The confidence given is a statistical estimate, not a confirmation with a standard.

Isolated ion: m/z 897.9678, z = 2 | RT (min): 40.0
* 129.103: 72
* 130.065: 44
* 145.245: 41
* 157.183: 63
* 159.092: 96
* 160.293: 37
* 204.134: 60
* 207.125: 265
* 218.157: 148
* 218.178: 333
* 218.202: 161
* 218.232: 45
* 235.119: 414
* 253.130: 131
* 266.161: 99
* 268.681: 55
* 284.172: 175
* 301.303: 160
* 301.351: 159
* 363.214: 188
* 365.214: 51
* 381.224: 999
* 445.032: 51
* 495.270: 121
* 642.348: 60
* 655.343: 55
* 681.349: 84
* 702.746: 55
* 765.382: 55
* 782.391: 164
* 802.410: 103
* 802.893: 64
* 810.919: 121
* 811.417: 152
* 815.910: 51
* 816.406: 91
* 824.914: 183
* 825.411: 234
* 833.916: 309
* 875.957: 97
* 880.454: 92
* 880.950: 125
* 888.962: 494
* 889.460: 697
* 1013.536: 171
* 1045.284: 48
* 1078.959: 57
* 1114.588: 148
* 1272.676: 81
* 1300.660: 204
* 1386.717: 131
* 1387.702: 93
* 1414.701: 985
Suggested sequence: LSGVERANSVTWNPHK (almost certain, 99%)
Chemical formula: C78H123N25O24
Error: +2.1 ppm
Explained intensity: 69%
Protein: Glutamate decarboxylase 2 (Gad2, P48320)
Residues: 381-396
Precursor neutral mass: 1793.921 Da
Peak assignments:
129.103 y1-H2O
159.092 imm W
207.125 int PH-CO
235.119 int PH
266.161 y2-H2O
284.172 y2
363.214 y3-H2O
381.224 y3
495.270 y4
642.348 b6
655.343 y11^2
681.349 y5
765.382 y6-NH3
782.391 y6
815.910 b15-H2O^2
816.406 b15-NH3^2
824.914 b15^2
825.411 b15^2 isotope
888.962 prec-H2O^2
889.460 prec-NH3^2
1013.536 b10
1114.588 b11
1272.676 a12
1300.660 b12
1386.717 a13
1414.701 b13

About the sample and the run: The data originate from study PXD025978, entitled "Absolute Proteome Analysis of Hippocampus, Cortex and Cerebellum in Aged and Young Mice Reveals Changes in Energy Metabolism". The sample was sourced from Mus musculus. Recorded for this sample: strain: C57BL/10J; extract: SDS lysate, MED FASP LysC and trypsin digest. Proteolytic enzyme: trypsin. For these measurements the instrument was Q Exactive HF and fragmentation was done by HCD.